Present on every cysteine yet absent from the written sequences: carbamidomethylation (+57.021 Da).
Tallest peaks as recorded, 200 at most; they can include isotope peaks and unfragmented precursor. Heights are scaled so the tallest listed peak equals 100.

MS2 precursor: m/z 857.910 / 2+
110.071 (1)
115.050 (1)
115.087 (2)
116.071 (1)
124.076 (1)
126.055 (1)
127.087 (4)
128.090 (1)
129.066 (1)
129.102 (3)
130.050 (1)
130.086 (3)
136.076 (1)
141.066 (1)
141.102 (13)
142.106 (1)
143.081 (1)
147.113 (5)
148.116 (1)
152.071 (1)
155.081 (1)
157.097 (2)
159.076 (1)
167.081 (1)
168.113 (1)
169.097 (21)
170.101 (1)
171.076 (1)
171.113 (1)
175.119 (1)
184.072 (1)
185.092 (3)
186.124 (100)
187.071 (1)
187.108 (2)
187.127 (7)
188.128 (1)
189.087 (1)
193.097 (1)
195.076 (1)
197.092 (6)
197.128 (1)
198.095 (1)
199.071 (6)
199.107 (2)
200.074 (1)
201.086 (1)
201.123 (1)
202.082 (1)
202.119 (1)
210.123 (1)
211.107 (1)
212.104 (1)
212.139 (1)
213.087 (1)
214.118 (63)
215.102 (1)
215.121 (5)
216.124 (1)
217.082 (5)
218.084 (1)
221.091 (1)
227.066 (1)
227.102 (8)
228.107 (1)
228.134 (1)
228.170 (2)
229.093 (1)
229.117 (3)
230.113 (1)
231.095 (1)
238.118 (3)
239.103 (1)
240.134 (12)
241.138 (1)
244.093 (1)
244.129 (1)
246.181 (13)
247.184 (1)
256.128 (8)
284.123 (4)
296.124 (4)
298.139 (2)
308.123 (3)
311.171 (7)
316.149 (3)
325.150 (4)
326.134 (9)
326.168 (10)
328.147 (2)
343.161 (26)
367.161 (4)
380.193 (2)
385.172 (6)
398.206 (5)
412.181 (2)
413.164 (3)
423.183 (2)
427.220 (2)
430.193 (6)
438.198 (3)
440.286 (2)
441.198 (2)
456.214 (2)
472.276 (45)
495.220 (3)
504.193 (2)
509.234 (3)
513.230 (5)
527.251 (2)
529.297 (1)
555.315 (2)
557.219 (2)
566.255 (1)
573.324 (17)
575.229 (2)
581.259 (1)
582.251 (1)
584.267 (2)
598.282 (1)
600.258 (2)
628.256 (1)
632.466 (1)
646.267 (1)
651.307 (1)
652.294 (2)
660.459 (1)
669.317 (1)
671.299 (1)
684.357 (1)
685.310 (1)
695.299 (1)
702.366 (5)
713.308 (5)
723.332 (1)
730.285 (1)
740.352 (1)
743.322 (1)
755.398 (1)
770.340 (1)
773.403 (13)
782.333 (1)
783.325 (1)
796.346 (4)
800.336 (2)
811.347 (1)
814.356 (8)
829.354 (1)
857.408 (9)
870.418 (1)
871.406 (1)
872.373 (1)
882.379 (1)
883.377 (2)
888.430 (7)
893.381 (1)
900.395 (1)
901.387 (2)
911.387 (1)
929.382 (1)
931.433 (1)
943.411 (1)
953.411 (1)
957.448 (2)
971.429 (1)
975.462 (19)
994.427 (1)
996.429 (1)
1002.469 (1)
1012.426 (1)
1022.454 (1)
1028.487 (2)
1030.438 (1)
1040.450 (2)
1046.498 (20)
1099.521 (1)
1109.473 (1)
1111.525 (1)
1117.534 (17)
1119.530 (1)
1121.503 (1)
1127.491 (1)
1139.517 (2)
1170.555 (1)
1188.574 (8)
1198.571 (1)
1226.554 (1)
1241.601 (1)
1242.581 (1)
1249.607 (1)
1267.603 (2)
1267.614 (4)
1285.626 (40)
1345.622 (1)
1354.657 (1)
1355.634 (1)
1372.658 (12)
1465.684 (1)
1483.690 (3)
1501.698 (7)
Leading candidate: NVESPAAASDAETPEVK
Confidence in the match: very high
Formula: C71H115N19O30
Explained intensity: 84%
Cleavages seen: 14 of 16
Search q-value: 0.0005
Residues whose order the peaks leave open: N1-V2, P14-E15
Annotation: internal-AA-CO = 115.087, y1-H2O = 129.102, y1-NH3 = 130.086, internal-AS-H2O = 141.066, internal-PA-CO = 141.102, internal-PA-CO isotope = 142.106, internal-AA = 143.081, y1 = 147.113, y1 isotope = 148.116, internal-SP-CO = 157.097, internal-AS = 159.076, internal-SP-H2O = 167.081, internal-PA = 169.097, internal-PA isotope = 170.101, internal-TP-CO = 171.113, internal-SP = 185.092, a2 = 186.124, internal-DA = 187.071, a2 isotope = 187.127, a2 2nd isotope = 188.128, internal-ES-CO = 189.087, b2-NH3 = 197.092, b2-NH3 isotope = 198.095, internal-ES-H2O = 199.071, internal-TP = 199.107, internal-ES-H2O isotope = 200.074, internal-AE = 201.086, internal-VE-CO = 201.123, internal-VE-H2O = 211.107, internal-AAS-H2O = 212.104, internal-ET-H2O = 213.087, b2 = 214.118, b2 isotope = 215.121, b2 2nd isotope = 216.124, internal-ES = 217.082, internal-ES isotope = 218.084, internal-PE = 227.102, internal-PE isotope = 228.107, y2-H2O = 228.170, internal-VE = 229.117, internal-AAS = 230.113, internal-ET = 231.095, internal-SPA-H2O = 238.118, internal-PAA = 240.134, internal-PAA isotope = 241.138, y2 = 246.181, y2 isotope = 247.184, internal-SPA = 256.128, internal-VES-H2O = 298.139, internal-PAAA = 311.171, internal-VES = 316.149, b3-H2O = 325.150, b3-NH3 = 326.134, internal-PEV = 326.168, internal-ETP = 328.147, b3 = 343.161, internal-ESPA = 385.172, internal-PAAAS = 398.206, b4-H2O = 412.181, b4-NH3 = 413.164, internal-TPEV = 427.220, b4 = 430.193, y4 = 472.276, b5-H2O = 509.234, internal-PAAASD = 513.230, b5 = 527.251, y5-H2O = 555.315, y5 = 573.324, b6-NH3 = 581.259, b6 = 598.282, b7-H2O = 651.307, b7-NH3 = 652.294, b7 = 669.317, y6-H2O = 684.357, y6 = 702.366, b8-NH3 = 723.332, b8 = 740.352, y7-H2O = 755.398, y7 = 773.403, y8-H2O = 870.418, y8-NH3 = 871.406, y8 = 888.430, y9-H2O = 957.448, y9 = 975.462, b11-NH3 = 996.429, y10-H2O = 1028.487, y10 = 1046.498, y11-H2O = 1099.521, y11 = 1117.534, y12-H2O = 1170.555, y12 = 1188.574, y13-H2O = 1267.614, y13 = 1285.626, y14-H2O = 1354.657, y14-NH3 = 1355.634, y14 = 1372.658, y15-H2O = 1483.690, y15 = 1501.698

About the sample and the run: Species in the dataset: Spodoptera frugiperda and Trichoplusia ni. Experimental condition: strain: Sf21; material: cells; extract: tryptic peptides, high pH reversed-phase prefractionated; method: MaxQuant Andromeda peak list, HCD FTMS. The peptides result from digestion with trypsin. The software merged each recognised isotope cluster into one peak at charge 1.